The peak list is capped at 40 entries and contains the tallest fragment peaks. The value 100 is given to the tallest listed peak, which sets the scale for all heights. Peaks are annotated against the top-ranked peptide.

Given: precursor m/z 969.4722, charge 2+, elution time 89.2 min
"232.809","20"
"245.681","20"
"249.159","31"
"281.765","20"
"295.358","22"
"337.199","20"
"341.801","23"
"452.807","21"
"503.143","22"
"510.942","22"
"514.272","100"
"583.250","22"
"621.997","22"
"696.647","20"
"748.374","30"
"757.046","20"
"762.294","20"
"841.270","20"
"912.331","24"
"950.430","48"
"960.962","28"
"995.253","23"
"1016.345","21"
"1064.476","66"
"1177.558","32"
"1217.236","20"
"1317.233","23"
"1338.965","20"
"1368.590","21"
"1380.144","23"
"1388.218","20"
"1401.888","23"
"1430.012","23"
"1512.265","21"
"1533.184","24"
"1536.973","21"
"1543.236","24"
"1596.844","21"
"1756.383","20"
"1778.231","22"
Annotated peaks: 514.272 is y5, 748.374 is y7 +SF, 950.430 is y9 +SD, 1064.476 is y10 +N, 1177.558 is y11 +L, 249.159 is a2, 960.962 is precursor-17^2
Sequences that fit:
* YLGEGQLLNSDSFPGNAR, 90%
Mass error: +1.0 ppm
Backbone bonds with an ion: 5 of 17
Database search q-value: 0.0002
Observed mass: 1936.930 Da
Order not fixed by the main ion series: Y1-L7, S10-D11, S12-F13, P14-R18

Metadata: The sample was prepared from Chlamydomonas reinhardtii. Proteins were proteolysed with trypsin. Measured on Orbitrap Fusion.